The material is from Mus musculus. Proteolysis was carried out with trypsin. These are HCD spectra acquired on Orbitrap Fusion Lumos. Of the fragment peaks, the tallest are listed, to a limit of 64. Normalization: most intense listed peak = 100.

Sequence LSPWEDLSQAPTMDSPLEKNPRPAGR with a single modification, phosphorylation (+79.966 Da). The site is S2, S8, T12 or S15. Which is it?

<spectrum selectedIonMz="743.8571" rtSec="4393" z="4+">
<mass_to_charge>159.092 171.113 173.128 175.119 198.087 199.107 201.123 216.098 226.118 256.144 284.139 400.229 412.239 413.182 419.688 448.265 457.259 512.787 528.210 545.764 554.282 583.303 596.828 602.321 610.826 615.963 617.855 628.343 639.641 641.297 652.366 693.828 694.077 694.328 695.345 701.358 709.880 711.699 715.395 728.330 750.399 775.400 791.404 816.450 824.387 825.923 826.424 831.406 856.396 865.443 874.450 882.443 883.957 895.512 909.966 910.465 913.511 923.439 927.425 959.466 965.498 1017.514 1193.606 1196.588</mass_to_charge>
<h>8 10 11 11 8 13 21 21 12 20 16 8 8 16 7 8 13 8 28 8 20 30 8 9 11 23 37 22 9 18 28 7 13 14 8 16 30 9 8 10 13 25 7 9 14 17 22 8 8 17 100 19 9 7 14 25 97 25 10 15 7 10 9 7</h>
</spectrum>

LSPWEDLSQAPTMDS(ph)PLEKNPRPAGR, modified at S15. Placement on S15 fits y12++ at 701.358 and y14++ at 824.387; placement on T12 does not. For y16+++ at 615.963, y12++ at 701.358 and y16++ at 923.439, S15 gives a match and placement on S8 gives none. The ions b2 at 201.123, y16+++ at 615.963 and y16++ at 923.439 fit S15 and not S2.

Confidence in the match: high, 99%
Ions assigned: 175.119: y1; 400.229: y4; 448.265: y8++; 512.787: y9++; 617.855: y11++; 412.239: y11+++; 701.358: y12++; 824.387: y14++; 923.439: y16++; 615.963: y16+++; 639.641: y17+++; 693.828: y24++++; 201.123: b2; 728.330: b6; 750.399: y7-NH3; 652.366: y12-H3PO4++; 709.880: y13-H3PO4++; 775.400: y14-H3PO4++; 825.923: y15-H3PO4++; 874.450: y16-H3PO4++; 909.966: y17-H3PO4++; 1017.514: y19-H3PO4++; 173.128: a2; 171.113: internal PT-CO; 198.087: internal SQ-H2O; 199.107: internal PT; 216.098: internal SQ; 226.118: internal PAG; 256.144: internal PW-CO; 284.139: internal PW; 413.182: internal PWE; 528.210: internal PWED; 641.297: internal PWEDL; 159.092: Imm-W; 694.077: y24++++ isotope; 694.328: y24++++ 2nd isotope; 826.424: y15-H3PO4++ isotope; 910.465: y17-H3PO4++ isotope